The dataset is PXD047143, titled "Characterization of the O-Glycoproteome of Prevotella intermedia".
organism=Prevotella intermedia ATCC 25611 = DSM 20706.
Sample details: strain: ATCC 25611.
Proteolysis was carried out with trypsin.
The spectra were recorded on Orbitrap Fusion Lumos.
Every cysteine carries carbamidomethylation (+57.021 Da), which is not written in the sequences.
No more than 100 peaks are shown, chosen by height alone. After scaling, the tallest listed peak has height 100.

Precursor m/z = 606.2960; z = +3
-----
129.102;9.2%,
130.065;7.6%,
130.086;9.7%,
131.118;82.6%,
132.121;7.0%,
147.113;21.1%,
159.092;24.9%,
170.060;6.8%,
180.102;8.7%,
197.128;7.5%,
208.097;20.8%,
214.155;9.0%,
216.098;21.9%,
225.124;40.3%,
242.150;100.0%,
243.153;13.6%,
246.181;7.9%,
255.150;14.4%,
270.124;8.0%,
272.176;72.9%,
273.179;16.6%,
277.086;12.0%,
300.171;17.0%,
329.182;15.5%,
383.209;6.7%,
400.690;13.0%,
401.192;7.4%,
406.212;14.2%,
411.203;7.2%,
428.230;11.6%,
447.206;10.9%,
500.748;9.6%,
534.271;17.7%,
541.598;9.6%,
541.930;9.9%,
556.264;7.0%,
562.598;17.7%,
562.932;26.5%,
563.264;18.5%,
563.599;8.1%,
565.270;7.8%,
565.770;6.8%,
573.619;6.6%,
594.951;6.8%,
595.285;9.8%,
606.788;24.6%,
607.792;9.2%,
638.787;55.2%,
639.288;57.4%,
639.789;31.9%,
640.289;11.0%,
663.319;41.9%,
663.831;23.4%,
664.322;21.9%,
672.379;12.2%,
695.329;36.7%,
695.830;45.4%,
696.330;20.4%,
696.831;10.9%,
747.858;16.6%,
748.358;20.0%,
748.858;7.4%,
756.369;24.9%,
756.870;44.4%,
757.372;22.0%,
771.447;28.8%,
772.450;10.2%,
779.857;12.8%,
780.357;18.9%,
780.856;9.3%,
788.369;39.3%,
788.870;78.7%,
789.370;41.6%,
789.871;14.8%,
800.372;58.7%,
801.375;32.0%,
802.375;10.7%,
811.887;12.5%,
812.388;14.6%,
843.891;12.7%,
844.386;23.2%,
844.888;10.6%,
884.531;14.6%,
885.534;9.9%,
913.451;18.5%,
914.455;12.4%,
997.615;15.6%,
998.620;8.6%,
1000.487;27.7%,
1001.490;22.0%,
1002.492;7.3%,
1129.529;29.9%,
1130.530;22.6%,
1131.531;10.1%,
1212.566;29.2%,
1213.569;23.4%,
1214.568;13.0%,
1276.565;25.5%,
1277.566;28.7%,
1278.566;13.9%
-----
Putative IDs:
1. LQWIM[+15.9949]ESIHEQCVK	firm, 99%
Elemental formula: C79H125N21O24S2
Theoretical neutral mass: 1815.8648 Da
Cleavages seen: 12 of 13
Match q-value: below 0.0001
Neutral mass: 1815.866 Da
Order taken from the database: L1-Q2
Peak labels: 129.102 (y1-H2O), 130.086 (y1-NH3), 147.113 (y1), 159.092 (Imm-W), 214.155 (a2), 225.124 (b2-NH3), 242.150 (b2), 243.153 (b2 isotope), 246.181 (y2), 272.176 (int. WI-CO), 273.179 (int. WI-CO isotope), 277.086 (int. M[+15.9949]E), 300.171 (int. WI), 400.690 (y6^2), 401.192 (y6^2 isotope), 406.212 (y3), 411.203 (b3-NH3), 428.230 (b3), 447.206 (int. WIM[+15.9949]), 500.748 (y8^2), 534.271 (y4), 556.264 (y9-H2O^2), 565.270 (y9^2), 565.770 (y9^2 isotope), 606.788 (y10-CH4SO^2), 638.787 (y10^2), 639.288 (y10^2 isotope), 639.789 (y10^2 2nd isotope), 640.289 (y10^2 3rd isotope), 663.319 (y5), 664.322 (y5 isotope), 695.329 (y11^2), 695.830 (y11^2 isotope), 696.330 (y11^2 2nd isotope), 696.831 (y11^2 3rd isotope), 756.369 (y12-CH4SO^2), 756.870 (y12-CH4SO^2 isotope), 757.372 (y12-CH4SO^2 2nd isotope), 779.857 (y12-NH3^2), 780.357 (y12-NH3^2 isotope), 780.856 (y12-NH3^2 2nd isotope), 788.369 (y12^2), 800.372 (y6), 801.375 (y6 isotope), 802.375 (y6 2nd isotope), 843.891 (y13-NH3^2), 844.386 (y13-NH3^2 isotope), 844.888 (y13-NH3^2 2nd isotope), 913.451 (y7), 914.455 (y7 isotope), 1000.487 (y8), 1001.490 (y8 isotope), 1002.492 (y8 2nd isotope), 1129.529 (y9), 1130.530 (y9 isotope), 1131.531 (y9 2nd isotope), 1212.566 (y10-CH4SO), 1213.569 (y10-CH4SO isotope), 1214.568 (y10-CH4SO 2nd isotope), 1276.565 (y10), 1277.566 (y10 isotope), 1278.566 (y10 2nd isotope)
Another precursor seems to contribute: SQLIVNGNVIR [z=2] - 216.098 (b2), 329.182 (b3), 672.379 (y6), 771.447 (y7), 884.531 (y8), 997.615 (y9)